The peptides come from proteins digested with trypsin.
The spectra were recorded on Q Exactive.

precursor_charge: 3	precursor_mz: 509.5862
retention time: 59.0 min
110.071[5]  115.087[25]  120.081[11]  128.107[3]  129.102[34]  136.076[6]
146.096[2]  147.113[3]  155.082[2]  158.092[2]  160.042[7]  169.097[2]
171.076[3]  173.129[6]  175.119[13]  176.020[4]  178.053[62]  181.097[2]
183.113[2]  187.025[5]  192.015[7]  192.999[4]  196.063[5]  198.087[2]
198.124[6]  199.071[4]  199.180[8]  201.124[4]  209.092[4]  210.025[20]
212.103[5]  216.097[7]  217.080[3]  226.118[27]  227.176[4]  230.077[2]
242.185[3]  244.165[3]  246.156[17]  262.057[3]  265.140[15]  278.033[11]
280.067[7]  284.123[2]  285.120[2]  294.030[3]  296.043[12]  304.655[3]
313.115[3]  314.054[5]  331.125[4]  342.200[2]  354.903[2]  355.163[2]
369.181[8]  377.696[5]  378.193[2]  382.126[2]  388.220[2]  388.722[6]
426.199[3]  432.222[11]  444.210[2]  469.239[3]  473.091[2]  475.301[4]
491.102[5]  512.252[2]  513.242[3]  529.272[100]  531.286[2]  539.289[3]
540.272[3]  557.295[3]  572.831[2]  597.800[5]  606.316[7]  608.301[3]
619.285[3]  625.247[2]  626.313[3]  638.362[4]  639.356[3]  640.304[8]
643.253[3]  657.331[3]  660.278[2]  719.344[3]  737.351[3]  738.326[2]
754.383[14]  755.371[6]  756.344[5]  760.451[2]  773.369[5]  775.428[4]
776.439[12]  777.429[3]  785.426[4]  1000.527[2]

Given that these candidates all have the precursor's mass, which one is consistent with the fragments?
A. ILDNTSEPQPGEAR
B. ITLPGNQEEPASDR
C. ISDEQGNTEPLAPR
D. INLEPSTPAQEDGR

Choice A (ILDNTSEPQPGEAR). Ion types: b and y; matched: 12 for A, 1 for B, 3 for C and 1 for D.

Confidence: 99%
Peak labels: 529.272 (y5) | 246.156 (y2) | 265.140 (y5^2+) | 754.383 (y7) | 175.119 (y1) | 432.222 (y4) | 199.180 (a2) | 369.181 (y7-NH3^2+) | 640.304 (y6-NH3) | 377.696 (y7^2+) | 773.369 (b7) | 756.344 (b7-NH3) | 331.125 (internal DNT) | 227.176 (b2) | 657.331 (y6) | 313.115 (internal DNT-H2O) | 626.313 (b6-H2O) | 557.295 (b5) | 737.351 (y7-NH3) | 158.092 (y1-NH3) | 284.123 (internal PGE) | 444.210 (internal LDNT) | 342.200 (b3) | 355.163 (internal EPQ)